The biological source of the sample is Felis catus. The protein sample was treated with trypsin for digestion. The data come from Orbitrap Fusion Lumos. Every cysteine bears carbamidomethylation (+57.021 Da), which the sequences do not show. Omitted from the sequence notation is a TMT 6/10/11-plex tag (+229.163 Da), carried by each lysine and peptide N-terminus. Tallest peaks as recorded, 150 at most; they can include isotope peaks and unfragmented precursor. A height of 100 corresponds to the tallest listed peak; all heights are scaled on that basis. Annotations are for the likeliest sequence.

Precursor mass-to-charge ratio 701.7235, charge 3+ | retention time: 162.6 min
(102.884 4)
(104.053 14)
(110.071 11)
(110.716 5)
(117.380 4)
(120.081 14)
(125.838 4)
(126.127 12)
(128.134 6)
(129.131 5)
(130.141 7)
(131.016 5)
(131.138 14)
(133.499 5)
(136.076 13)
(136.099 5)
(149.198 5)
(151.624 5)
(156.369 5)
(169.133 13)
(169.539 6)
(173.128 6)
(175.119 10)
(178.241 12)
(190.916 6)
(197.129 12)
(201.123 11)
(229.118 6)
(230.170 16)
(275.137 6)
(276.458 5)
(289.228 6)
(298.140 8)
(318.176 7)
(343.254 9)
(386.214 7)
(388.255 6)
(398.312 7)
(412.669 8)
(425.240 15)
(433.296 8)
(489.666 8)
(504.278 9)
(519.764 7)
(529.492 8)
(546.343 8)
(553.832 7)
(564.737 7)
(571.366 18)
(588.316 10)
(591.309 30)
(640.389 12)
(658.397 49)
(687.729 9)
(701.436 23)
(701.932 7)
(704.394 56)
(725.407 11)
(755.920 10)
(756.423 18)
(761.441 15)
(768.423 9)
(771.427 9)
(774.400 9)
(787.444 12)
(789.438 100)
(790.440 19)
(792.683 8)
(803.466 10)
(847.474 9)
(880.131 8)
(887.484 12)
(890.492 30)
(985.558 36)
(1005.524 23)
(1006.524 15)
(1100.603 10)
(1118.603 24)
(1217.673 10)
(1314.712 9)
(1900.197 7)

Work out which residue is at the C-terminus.
It is arginine (R).

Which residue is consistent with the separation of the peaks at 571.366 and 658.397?
The residue mass of serine (S) is 87.032, which matches the gap of 87.031.

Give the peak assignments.
b5 (789.438), y6 (704.394), b4 (658.397), b7 (985.558), y8 (890.492), y5 (591.309), y10 (1118.603), y9 (1005.524), b5 M+1 (790.440), b3 (571.366), whole tag (230.170), y9 M+1 (1006.524), int PVLD (425.240), a5 (761.441), imm. M (104.053), reporter ion (131.138), int PV-28 (169.133), reporter ion (126.127), b4-18 (640.389), int PV (197.129), int LS (201.123), y1 (175.119), y7 (803.466), y11 (1217.673), y10-18 (1100.603), b1 (343.254), y4 (504.278), b5-18 (771.427), reporter ion (130.141), int LD (229.118), reporter ion (128.134), int LS-28 (173.128), reporter ion (129.131)

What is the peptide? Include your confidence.
LLDSMPVLDSVLSESLR - confident